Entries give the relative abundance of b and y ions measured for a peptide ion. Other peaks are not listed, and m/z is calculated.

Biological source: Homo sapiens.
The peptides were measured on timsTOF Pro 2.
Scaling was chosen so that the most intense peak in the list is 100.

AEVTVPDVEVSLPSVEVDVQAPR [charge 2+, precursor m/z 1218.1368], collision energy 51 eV
  343.209 : 89 y3
  401.203 : 87 b4
  471.267 : 90 y4
  500.271 : 74 b5
  570.336 : 92 y5
  685.363 : 44 y6
  784.431 : 42 y7
  811.420 : 57 b8
  913.474 : 100 y8
  940.462 : 76 b9
  1012.542 : 20 y9
  1039.531 : 80 b10
  1126.563 : 36 b11
  1196.627 : 37 y11
  1239.647 : 76 b12
  1309.711 : 9 y12
  1396.743 : 41 y13

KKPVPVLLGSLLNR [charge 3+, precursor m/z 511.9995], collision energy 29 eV
  325.223 : 29 b6 2+
  354.250 : 3 b3
  381.765 : 43 b7 2+
  402.246 : 47 y3
  438.307 : 67 b8 2+
  453.318 : 54 b4
  515.330 : 29 y4
  550.371 : 29 b5
  602.362 : 33 y5
  649.440 : 23 b6
  659.383 : 100 y6
  762.524 : 18 b7
  772.468 : 51 y7
  875.608 : 27 b8
  885.552 : 28 y8
  932.629 : 17 b9

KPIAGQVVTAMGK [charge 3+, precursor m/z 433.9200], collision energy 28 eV
  298.182 : 26 b6 2+
  303.668 : 16 y6 2+
  335.175 : 24 y3
  339.239 : 30 b3
  353.202 : 9 y7 2+
  406.212 : 23 y4
  410.276 : 3 b4
  447.774 : 19 b9 2+
  467.298 : 37 b5
  507.260 : 44 y5
  577.324 : 26 b12 2+
  586.329 : 22 y12 2+
  595.356 : 47 b6
  606.328 : 10 y6
  694.425 : 25 b7
  705.396 : 100 y7
  793.493 : 14 b8
  833.455 : 31 y8
  961.514 : 11 y10
  965.578 : 10 b10
  1074.598 : 13 y11

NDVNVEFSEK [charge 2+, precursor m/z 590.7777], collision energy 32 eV
  230.077 : 69 b2
  276.155 : 64 y2
  329.146 : 16 b3
  510.256 : 90 y4
  639.298 : 45 y5
  671.299 : 13 b6
  738.367 : 46 y6
  852.410 : 100 y7
  951.478 : 51 y8
  1066.505 : 34 y9

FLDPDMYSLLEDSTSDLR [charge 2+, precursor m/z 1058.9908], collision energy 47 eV
  261.160 : 53 b2
  376.187 : 17 b3
  490.262 : 61 y4
  588.266 : 37 b5
  591.310 : 21 y5
  678.342 : 31 y6
  719.307 : 100 b6
  882.370 : 30 b7
  922.411 : 48 y8
  1035.495 : 10 y9
  1082.486 : 36 b9
  1148.579 : 19 y10
  1195.570 : 26 b10
  1235.611 : 10 y11
  1398.675 : 29 y12

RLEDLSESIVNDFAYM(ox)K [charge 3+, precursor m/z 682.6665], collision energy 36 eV
  229.109 : 32 y3 2+
  294.148 : 17 y2
  452.697 : 27 y7 2+
  457.212 : 21 y3
  502.231 : 31 y8 2+
  514.262 : 21 b4
  522.272 : 25 b9 2+
  528.249 : 13 y4
  571.806 : 21 b10 2+
  627.346 : 100 b5
  675.317 : 25 y5
  686.341 : 29 b12 2+
  714.378 : 45 b6
  759.875 : 22 b13 2+
  790.344 : 42 y6
  795.394 : 14 b14 2+
  843.421 : 24 b7
  904.387 : 53 y7
  930.453 : 15 b8
  950.443 : 8 b16 2+
  1003.455 : 46 y8
  1043.537 : 43 b9
  1116.539 : 24 y9
  1142.605 : 3 b10
  1203.571 : 20 y10
  1256.648 : 2 b11

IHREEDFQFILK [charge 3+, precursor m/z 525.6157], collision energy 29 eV
  333.172 : 47 b5 2+
  520.349 : 37 y4
  528.249 : 44 b8 2+
  536.294 : 10 b4
  601.783 : 100 b9 2+
  648.408 : 34 y5
  658.325 : 33 b10 2+
  662.848 : 33 y10 2+
  665.337 : 18 b5
  731.378 : 74 y11 2+
  780.363 : 22 b6
  795.476 : 30 y6
  910.503 : 17 y7
  927.432 : 13 b7
  1055.490 : 22 b8
  1202.559 : 17 b9
  1315.643 : 32 b10

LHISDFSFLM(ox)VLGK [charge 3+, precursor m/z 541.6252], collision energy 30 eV
  416.287 : 47 y4
  451.266 : 100 b4
  604.294 : 81 b10 2+
  713.362 : 98 b6
  755.392 : 90 y13 2+

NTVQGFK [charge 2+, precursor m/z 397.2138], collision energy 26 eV
  351.203 : 74 y3
  443.225 : 100 b4
  479.261 : 97 y4
  578.330 : 99 y5
  679.377 : 86 y6